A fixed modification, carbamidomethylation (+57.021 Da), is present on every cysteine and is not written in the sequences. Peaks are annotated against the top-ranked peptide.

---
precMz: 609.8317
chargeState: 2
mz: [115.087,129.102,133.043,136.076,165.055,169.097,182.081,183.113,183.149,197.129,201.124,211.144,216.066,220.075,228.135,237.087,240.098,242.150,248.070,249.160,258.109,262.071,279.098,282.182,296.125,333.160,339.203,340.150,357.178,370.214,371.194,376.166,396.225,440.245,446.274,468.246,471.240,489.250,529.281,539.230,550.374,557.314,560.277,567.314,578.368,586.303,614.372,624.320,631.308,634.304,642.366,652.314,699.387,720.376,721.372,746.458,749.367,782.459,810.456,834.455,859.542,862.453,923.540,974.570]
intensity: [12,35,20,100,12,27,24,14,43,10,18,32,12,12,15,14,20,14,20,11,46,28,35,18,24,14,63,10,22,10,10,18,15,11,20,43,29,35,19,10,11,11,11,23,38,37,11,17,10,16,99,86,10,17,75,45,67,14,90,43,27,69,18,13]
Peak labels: Y immonium (136.076), b6 (642.366), b8 (810.456), b8-CH4SO (746.458), b6-CH4SO (578.368), y2-NH3 (279.098), b9-CH4SO (859.542), b2-NH3 (169.097), y2 (296.125), y1 (182.081), b5 (529.281), b9 (923.540), internal LPA (282.182), internal PALN (396.225), b3 (333.160), a8 (782.459), y5-NH3 (560.277), a6 (614.372), b7++ (370.214)
Matches:
1. KGM(+15.99)PVLPALNY	99%
Elemental formula: C56H91N13O15S | Error: +0.8 ppm | Matched intensity: 35% | Bond coverage: 7 of 10 | Protein's organism: Caenorhabditis elegans | Residues the ladder does not order: K1-M3, P4-V5

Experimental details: Material from Caenorhabditis elegans was analysed. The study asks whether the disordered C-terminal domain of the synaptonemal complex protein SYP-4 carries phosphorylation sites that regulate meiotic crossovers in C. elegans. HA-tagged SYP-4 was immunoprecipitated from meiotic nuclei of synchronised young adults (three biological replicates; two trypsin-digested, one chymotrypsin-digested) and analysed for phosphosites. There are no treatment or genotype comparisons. Recorded for this sample: strain: syp-4::ha(ie29); gfp::cosa-1(meIs8); genotype: HA-tagged SYP-4, GFP-tagged COSA-1; material: meiotic nuclei from germline; time: young adult (48 hours after L1); medium: peptone-enriched nematode growth medium with E. coli OP50; treatment: bait: anti-HA antibody (SYP-4::HA); extract: anti-HA immunoprecipitation, in-gel digestion. Proteins were cut into peptides with chymotrypsin.